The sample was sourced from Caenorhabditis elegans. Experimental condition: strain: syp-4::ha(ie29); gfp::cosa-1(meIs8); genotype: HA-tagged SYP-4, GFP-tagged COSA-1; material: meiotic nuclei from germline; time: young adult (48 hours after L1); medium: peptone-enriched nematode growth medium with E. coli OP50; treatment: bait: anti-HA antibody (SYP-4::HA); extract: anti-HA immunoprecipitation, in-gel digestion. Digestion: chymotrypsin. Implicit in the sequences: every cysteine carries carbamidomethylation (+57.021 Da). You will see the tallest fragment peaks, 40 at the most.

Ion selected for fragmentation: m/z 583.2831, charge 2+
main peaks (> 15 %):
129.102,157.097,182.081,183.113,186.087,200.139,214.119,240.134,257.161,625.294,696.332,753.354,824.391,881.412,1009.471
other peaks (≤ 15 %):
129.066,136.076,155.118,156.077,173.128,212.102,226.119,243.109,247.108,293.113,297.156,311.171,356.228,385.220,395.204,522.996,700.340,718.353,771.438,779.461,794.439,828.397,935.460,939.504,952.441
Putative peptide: GVGAGAGASRAEY
Assignment confidence: very high, 99%
Elemental formula: C48H76N16O18
Calculated mass: 1164.5523 Da
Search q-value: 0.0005
Protein match: Endo/exonuclease/phosphatase domain-containing protein (CELE_T08B6.4, O44527)
Location: 377-389
Species: Caenorhabditis elegans
Measured neutral mass: 1164.552 Da
Peak annotations: 182.081 [y_1]; 625.294 [y_5]; 696.332 [y_6]; 753.354 [y_7]; 824.391 [y_8]; 881.412 [y_9]; 952.441 [y_10]; 1009.471 [y_11]; 157.097 [b_2]; 214.119 [b_3]; 293.113 [y_2-H2O]; 395.204 [b_6-H2O]; 129.102 [a_2]; 129.066 [internal GA]; 186.087 [internal GAG]; 136.076 [imm Y]